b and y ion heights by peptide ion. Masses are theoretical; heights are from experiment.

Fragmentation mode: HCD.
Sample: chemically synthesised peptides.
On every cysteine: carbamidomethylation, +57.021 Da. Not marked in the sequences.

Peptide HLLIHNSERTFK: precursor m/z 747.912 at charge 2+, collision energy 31
147.113 30 y1
251.150 999 b2
294.181 20 y2
364.234 470 b3
395.229 20 y3
477.318 300 b4
509.757 120 y8++
550.802 40 b9++
551.330 70 y4
566.299 50 y9++
601.325 30 b10++
614.377 80 b5
622.841 190 y10++
674.860 140 b11++
679.383 260 y11++
680.373 20 y5
728.420 20 b6
767.405 80 y6
881.448 250 y7
944.495 40 b8
1018.506 669 y8
1131.591 430 y9
1244.675 719 y10
1357.759 100 y11

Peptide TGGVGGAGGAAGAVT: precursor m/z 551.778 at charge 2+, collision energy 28
120.066 609 y1
159.076 40 b2
216.098 180 b3
219.134 420 y2
315.166 110 b4
347.193 20 y4
372.188 40 b5
418.230 10 y5
429.209 20 b6
500.246 60 b7
557.268 30 b8
603.310 20 y8
614.289 20 b9
685.326 120 b10
756.363 110 b11
813.385 480 b12
884.422 999 b13
983.490 150 b14

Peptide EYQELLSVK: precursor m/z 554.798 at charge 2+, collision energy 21
147.113 180 y1
246.181 130 y2
293.113 140 b2
333.213 999 y3
408.745 320 y7++
421.172 50 b3
446.297 669 y4
490.277 80 y8++
550.214 30 b4
559.381 519 y5
663.298 40 b5
688.424 749 y6
776.383 30 b6
816.483 430 y7
979.546 10 y8

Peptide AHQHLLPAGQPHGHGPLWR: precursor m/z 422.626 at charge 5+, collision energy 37
175.119 569 y1
209.103 460 b2
237.614 150 b4++
286.171 60 y4++
294.156 210 b5++
337.162 659 b3
350.698 180 b6++
361.198 480 y2
383.211 70 y6++
399.224 60 b7++
411.722 90 y7++
474.221 999 b4
474.282 290 y3
480.252 350 y8++
528.778 290 y9++
571.335 320 y4
587.305 400 b5
621.318 80 y11++
628.357 819 y5
656.837 170 y12++
700.389 160 b6
765.415 410 y6
822.437 899 y7
959.496 180 y8
1056.549 230 y9

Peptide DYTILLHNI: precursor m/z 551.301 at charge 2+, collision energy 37
132.102 30 y1
246.145 170 y2
279.098 490 b2
380.145 250 b3
383.204 999 y3
496.288 270 y4
609.372 310 y5
722.456 110 y6
823.504 110 y7

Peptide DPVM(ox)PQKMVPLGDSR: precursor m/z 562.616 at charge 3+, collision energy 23
213.087 20 b2
262.151 80 y2
312.155 30 b3
322.672 430 y6++
372.206 20 y7++
406.702 60 b7++
434.199 70 y4
459.191 90 b4
472.222 270 b8++
521.757 480 b9++
547.283 40 y5
570.283 40 b10++
614.329 170 y11++
626.825 30 b11++
644.336 999 y6
684.302 30 b6
687.847 100 y12++
712.849 20 b13++
737.381 40 y13++
743.405 30 y7
812.397 30 b7
874.445 10 y8
943.438 110 b8
1042.506 190 b9

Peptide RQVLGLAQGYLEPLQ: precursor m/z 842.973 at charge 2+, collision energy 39
147.076 999 y1
260.160 579 y2
285.167 50 b2
357.213 709 y3
369.735 60 b7++
384.235 60 b3
433.764 20 b8++
462.275 120 b9++
486.256 20 y4
497.319 80 b4
554.341 80 b5
667.425 210 b6
738.462 190 b7
866.521 130 b8
923.542 340 b9
1086.605 250 b10
1199.690 130 b11
1328.732 519 b12
1538.869 20 b14